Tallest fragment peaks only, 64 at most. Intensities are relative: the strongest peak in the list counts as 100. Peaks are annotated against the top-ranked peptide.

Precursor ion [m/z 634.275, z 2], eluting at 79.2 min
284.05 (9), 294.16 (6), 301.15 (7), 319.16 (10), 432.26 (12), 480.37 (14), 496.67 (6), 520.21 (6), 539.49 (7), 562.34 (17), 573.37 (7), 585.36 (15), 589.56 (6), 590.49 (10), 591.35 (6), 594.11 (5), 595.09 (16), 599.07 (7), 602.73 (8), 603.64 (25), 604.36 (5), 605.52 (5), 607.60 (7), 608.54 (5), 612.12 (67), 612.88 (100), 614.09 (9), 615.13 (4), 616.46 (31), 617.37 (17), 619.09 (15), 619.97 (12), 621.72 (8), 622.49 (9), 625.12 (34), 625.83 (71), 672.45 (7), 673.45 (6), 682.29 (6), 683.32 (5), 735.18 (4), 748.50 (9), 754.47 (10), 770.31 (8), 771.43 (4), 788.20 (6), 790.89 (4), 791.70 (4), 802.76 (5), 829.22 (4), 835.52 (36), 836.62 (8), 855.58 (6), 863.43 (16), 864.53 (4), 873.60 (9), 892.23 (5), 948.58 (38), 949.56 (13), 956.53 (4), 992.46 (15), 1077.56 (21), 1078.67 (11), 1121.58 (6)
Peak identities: y2 = 294.16; y4 = 480.37; y5 = 617.37; y6 = 748.50; y7 = 863.43; y7++ = 432.26; y8 = 992.46; y9++ = 562.34; b4 = 520.21; b6 = 788.20; b9 = 1121.58; b6-H2O = 770.31; b8-H2O = 956.53; parent-H2O++ = 625.12; b6-H2O isotope = 771.43; y7 isotope = 864.53
Leading candidate: [+43.0058]-TMEDMHSVFK, probable, 85%
Molecular formula: C53H82N14O18S2
Theoretical neutral mass: 1266.5373 Da
Explained intensity: 21%
Cleavages seen: 8 of 9
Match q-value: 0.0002
Protein's organism: Bacillus subtilis

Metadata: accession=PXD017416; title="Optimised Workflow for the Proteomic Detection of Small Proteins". organism=Bacillus subtilis subsp. subtilis str. 168. Sample details: strain: 168 trp+; material: cells; extract: Lys-C digest; method: LTQ Orbitrap Elite, CID. Fragmentation method: CID. Low-resolution MS/MS; allow 0.5 m/z on fragment masses.